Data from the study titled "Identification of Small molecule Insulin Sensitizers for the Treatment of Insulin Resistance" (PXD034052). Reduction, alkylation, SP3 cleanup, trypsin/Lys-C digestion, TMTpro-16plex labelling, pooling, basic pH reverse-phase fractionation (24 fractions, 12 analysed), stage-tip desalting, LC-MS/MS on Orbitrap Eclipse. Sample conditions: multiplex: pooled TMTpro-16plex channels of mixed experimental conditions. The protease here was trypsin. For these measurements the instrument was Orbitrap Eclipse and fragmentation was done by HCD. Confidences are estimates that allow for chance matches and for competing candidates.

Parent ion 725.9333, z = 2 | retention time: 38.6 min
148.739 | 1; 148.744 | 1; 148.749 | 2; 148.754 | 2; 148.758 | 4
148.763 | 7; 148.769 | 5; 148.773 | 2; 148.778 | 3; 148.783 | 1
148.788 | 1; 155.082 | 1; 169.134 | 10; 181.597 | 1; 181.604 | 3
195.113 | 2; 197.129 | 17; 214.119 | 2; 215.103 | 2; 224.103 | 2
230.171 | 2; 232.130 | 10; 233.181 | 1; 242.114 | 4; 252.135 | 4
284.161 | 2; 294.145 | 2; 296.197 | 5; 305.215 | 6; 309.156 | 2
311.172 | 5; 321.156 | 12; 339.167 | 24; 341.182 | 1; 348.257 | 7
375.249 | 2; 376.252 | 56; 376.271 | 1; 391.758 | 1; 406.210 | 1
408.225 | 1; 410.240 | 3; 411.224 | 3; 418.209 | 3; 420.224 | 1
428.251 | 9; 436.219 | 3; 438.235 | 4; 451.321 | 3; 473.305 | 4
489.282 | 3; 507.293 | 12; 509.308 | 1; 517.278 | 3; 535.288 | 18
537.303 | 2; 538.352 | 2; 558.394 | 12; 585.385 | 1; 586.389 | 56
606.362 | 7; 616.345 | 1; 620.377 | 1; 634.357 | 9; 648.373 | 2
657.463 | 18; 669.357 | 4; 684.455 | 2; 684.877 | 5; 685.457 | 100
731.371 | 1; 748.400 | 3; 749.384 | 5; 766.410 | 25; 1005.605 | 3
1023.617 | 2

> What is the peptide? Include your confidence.
(+304.21)-APLVPPGSPVVN (confidence 0.99)

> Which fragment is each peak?
- 232.13: y2
- 428.25: y4
- 669.36: y7
- 766.41: y8
- 376.25: b1
- 473.31: b2
- 586.39: b3
- 685.46: b4
- 1023.62: b8
- 214.12: y2-H2O
- 215.10: y2-NH3
- 410.24: y4-H2O
- 411.22: y4-NH3
- 748.40: y8-H2O
- 749.38: y8-NH3
- 1005.61: b8-H2O
- 348.26: a1
- 558.39: a3
- 657.46: a4
- 155.08: int. PG
- 169.13: int. VP-CO
- 195.11: int. PP
- 197.13: int. VP
- 224.10: int. PGS-H2O
- 242.11: int. PGS
- 252.14: int. PPG
- 284.16: int. SPV
- 296.20: int. PVV
- 339.17: int. PPGS
- 341.18: int. GSPV
- 436.22: int. PPGSP
- 438.24: int. PGSPV
- 535.29: int. PPGSPV
- 537.30: int. PGSPVV
- 305.22: tag ion

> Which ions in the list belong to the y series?
y2, y4, y7 and y8.

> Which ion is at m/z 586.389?
The peak at m/z 586.389 is assigned to b3, which represents the first 3 residues (APL), charge 1+.

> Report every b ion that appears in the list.
b1, b2, b3, b4 and b8.